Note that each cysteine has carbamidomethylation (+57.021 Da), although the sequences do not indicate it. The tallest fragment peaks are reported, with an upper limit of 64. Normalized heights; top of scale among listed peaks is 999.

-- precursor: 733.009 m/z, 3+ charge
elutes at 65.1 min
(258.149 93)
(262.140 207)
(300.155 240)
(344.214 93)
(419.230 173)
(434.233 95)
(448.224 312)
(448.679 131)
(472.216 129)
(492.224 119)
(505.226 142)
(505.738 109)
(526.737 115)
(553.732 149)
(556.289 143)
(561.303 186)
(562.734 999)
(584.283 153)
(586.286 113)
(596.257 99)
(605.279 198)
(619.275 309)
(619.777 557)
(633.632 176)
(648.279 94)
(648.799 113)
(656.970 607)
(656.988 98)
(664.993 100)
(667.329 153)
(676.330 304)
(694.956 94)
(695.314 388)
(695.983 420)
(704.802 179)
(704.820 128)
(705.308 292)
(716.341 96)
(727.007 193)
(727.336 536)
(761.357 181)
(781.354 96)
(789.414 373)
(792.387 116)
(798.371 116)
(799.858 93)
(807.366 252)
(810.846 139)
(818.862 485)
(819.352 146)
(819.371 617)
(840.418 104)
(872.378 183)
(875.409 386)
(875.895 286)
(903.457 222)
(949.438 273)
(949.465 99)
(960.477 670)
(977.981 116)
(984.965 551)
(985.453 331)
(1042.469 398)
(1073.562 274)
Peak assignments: none
Leading candidate: unassigned

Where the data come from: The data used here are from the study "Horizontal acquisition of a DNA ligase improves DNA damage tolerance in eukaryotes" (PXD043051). This one is from Adineta vaga. Digestion enzyme: trypsin. What were the spectra measured on? timsTOF Pro.